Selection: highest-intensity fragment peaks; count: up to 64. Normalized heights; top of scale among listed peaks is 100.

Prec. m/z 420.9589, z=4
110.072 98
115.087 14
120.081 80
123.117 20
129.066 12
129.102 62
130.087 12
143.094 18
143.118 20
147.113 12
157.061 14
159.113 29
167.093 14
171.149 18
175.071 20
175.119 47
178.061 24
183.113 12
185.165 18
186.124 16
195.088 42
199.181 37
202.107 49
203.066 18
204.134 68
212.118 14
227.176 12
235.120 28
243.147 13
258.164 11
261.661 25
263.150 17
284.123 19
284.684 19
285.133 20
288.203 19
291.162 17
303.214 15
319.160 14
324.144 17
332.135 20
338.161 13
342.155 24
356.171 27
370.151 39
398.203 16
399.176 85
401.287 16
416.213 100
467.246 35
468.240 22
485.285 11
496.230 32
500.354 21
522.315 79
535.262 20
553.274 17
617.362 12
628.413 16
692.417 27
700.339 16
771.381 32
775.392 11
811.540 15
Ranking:
  GHFGPIN[Deamidated]SVAFHPDGK (0.98)
PTMs: deamidation on N7; Precursor mass error: +0.5 ppm; Share of listed intensity explained: 51%; Bonds covered: 11 of 15; Protein: Eukaryotic translation initiation factor 3 subunit I (EIF3I, Q13347); Residues: 283-298; Species: Homo sapiens; Neutral mass: 1679.806 Da; Order not shown by the fragments: G1-H2, I6-V9
Interpreted peaks: y1 147.113, y2 204.134, y3 319.160, y4 416.213, y5 553.274, y6 700.339, y7 771.381, b2 195.088, b3 342.155, b4 399.176, b5 496.230, y1-H2O 129.102, y1-NH3 130.087, y2-H2O 186.124, y4-H2O 398.203, y5-H2O 535.262, b3-H2O 324.144, a2 167.093, int(N[Deamidated]S-CO) 175.071, int(N[Deamidated]S) 203.066, int(HP) 235.120, int(HF) 285.133, int(AFH) 356.171, immonium H 110.072, immonium F 120.081

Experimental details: Sample origin: Homo sapiens. Experimental condition: material: fibroblast cells; treatment: interleukin 1-beta; extract: nuclear protein fraction; method: data-dependent LC-MS/MS, Q Exactive, label-free. The sample was digested using trypsin. Fragmentation mode: HCD.